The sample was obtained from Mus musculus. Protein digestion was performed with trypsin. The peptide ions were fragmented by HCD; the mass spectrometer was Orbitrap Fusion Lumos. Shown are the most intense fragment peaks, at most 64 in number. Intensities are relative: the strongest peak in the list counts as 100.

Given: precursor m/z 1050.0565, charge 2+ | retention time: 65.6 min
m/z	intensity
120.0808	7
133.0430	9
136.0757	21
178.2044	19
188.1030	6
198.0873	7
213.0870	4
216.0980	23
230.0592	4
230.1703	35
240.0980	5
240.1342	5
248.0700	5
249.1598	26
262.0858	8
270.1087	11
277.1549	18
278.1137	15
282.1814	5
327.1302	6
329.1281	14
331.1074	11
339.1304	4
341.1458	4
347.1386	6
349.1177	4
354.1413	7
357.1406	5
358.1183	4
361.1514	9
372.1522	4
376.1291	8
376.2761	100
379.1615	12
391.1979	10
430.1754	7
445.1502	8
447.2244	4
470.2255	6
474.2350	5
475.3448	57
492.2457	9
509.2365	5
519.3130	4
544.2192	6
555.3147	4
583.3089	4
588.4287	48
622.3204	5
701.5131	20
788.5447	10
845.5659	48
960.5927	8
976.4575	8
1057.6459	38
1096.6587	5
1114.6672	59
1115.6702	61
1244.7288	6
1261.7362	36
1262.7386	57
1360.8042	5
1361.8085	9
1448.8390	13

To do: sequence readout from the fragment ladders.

A precursor at m/z 1050.0565 with charge 2+ means a neutral mass of 2098.098 Da.

In the y series, reading runs from the C-terminus and begins at water plus a proton (19.018):
y1 376.2761: +357.2583 = K(+229.16)
y2 475.3448: +99.0687 = V
y3 588.4287: +113.0839 = L/I
y4 701.5131: +113.0844 = L/I
y5 788.5447: +87.0316 = S
y6 845.5659: +57.0212 = G
y7 960.5927: +115.0268 = D
y8 1057.6459: +97.0532 = P
y9 1114.6672: +57.0213 = G
y10 1261.7362: +147.0690 = F
y11 1360.8042: +99.0680 = V
Whole peptide (MH+) minus the last y ion: 738.30 = an unassigned stretch

The b ions, taken from the N-terminus, build up from a proton (1.007):
b2 277.1549: +276.1476 = a gap that could be L/I + Y
b3 391.1979: +114.0430 = N
b4 492.2457: +101.0478 = T

Between the cleavages of b 492.2457 and y 1360.8042, by the precursor mass: 247.06 = a gap that could be C(+57.02) + S

What the steps support is [276.1476 Da]NT[247.06 Da]VFGPDGSLLVK[+229.1629]; they leave the rest open. Any L could be I.

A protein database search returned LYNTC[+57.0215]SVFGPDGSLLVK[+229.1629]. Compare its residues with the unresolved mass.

LY accounts for the 276.1476 gap (calc. 276.147).
C[+57.0215]S accounts for the 247.06 gap (calc. 247.063).
Peptide mass: 2098.097 Da (calculated).

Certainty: very strong, 99%
Labelled peaks: 120.0808 imm(F); 133.0430 imm(C(cam)); 136.0757 imm(Y); 188.1030 internal-NT-CO; 198.0873 internal-NT-H2O; 213.0870 internal-PD; 216.0980 internal-NT; 230.0592 internal-C[+57.0215]S-H2O; 230.1703 cleaved tag; 248.0700 internal-C[+57.0215]S; 249.1598 a_2; 262.0858 internal-TC[+57.0215]; 270.1087 internal-GPD; 277.1549 b_2; 278.1137 internal-YN; 327.1302 internal-GPDG; 329.1281 internal-C[+57.0215]SV-H2O; 331.1074 internal-TC[+57.0215]S-H2O; 347.1386 internal-C[+57.0215]SV; 349.1177 internal-TC[+57.0215]S; 357.1406 internal-PDGS; 358.1183 internal-NTC[+57.0215]-H2O; 361.1514 internal-YNT-H2O; 376.1291 internal-NTC[+57.0215]; 376.2761 y_1; 379.1615 internal-YNT; 391.1979 b_3; 470.2255 internal-PDGSL; 474.2350 b_4-H2O; 475.3448 y_2; 492.2457 b_4; 583.3089 internal-PDGSLL; 588.4287 y_3; 701.5131 y_4; 788.5447 y_5; 845.5659 y_6; 960.5927 y_7; 1057.6459 y_8; 1096.6587 y_9-H2O; 1114.6672 y_9; 1115.6702 y_9+i; 1261.7362 y_10; 1360.8042 y_11